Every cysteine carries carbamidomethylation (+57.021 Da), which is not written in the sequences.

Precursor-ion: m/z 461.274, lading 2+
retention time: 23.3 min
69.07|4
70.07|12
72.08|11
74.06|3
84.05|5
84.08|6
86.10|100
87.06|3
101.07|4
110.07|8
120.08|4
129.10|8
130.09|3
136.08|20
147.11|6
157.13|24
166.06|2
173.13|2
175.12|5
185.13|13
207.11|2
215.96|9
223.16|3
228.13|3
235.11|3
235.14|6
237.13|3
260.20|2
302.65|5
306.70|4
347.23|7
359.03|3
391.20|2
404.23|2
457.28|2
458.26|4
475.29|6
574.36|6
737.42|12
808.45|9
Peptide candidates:
* IAYVQSLK (99%)
Theoretical neutral mass: 920.5331 Da | Backbone bonds with an ion: 7 of 7 | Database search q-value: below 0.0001 | Protein match: Stomatin protein 2 (EmuJ_000951400, A0A068YHZ2) | Position in protein: 66-73 | Precursor neutral mass: 920.533 Da | Order not shown by the fragments: none
Ions assigned: Imm-V = 72.08; Imm-Q-NH3 = 84.05; Imm-K-NH3 = 84.08; Imm-L/I = 86.10; Imm-Q = 101.07; y1-H2O = 129.10; y1-NH3 = 130.09; Imm-Y = 136.08; y1 = 147.11; a2 = 157.13; b2 = 185.13; int AY-CO = 207.11; int VQ = 228.13; int AY = 235.11; y2 = 260.20; y3 = 347.23; int YVQ = 391.20; y4-H2O = 457.28; y4-NH3 = 458.26; y4 = 475.29; y5 = 574.36; y6 = 737.42; y7 = 808.45

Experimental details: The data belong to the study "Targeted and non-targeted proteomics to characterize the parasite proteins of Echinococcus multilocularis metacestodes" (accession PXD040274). Sample from Echinococcus multilocularis. Sample conditions: material: metacestode vesicle tissue; method: nanoLC C18, Q Exactive, data-dependent label-free. Digestion protease: trypsin. Acquired with HCD fragmentation.